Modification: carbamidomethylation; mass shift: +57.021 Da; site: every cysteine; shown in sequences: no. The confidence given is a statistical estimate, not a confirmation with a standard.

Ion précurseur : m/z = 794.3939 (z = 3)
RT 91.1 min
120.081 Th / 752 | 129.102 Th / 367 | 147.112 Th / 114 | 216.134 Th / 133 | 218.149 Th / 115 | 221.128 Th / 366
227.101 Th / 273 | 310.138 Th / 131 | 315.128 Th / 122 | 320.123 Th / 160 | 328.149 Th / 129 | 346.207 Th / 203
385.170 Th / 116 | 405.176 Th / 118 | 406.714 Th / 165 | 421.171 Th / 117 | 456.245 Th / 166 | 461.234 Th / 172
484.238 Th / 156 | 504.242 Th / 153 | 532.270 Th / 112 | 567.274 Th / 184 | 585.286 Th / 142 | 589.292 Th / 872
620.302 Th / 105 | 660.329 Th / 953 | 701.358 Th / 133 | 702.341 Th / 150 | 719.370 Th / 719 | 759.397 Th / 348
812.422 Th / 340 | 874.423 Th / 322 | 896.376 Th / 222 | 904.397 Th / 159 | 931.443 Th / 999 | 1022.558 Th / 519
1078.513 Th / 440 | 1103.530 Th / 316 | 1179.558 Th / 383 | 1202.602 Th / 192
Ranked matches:
#1 SKFQEVPETGVTFGDVAGADQAK (firm, 99%)
Modified residues: none
Elemental formula: C104H161N27O37
Calculated mass: 2380.1547 Da
Share of listed intensity explained: 82%
Backbone bonds with an ion: 16 of 22
Fragment ions:
120.081  immonium F
129.102  y1-H2O+
147.112  y1+
216.134  b2+
218.149  y2+
227.101  PE internal
310.138  PET-H2O internal
315.128  ADQ internal
320.123  FGD internal
328.149  PET internal
346.207  y3+
385.170  PETG internal
405.176  FQE internal
421.171  TFGD internal
461.234  y4+
484.238  PETGV internal
504.242  FQEV internal
532.270  y5+
585.286  PETGVT internal
589.292  y6+
620.302  b5+
660.329  y7+
701.358  b6-H2O+
702.341  b6-NH3+
719.370  b6+
759.397  y8+
874.423  y9+
931.443  y10+
1078.513  y11+
1103.530  b10+
1179.558  y12+
1202.602  b11+

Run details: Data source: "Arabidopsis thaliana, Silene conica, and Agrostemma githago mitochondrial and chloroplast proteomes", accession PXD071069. Sample details: organism: Arabidopsis thaliana; strain: Col-0; material: purified chloroplasts from rosette leaves; time: about 9 weeks after sowing; medium: potting mix, short day (10 h light); extract: PreOmics iST lysis, S-trap tryptic digest. The sample was digested using trypsin. Spectra from Q Exactive HF, fragmentation method HCD.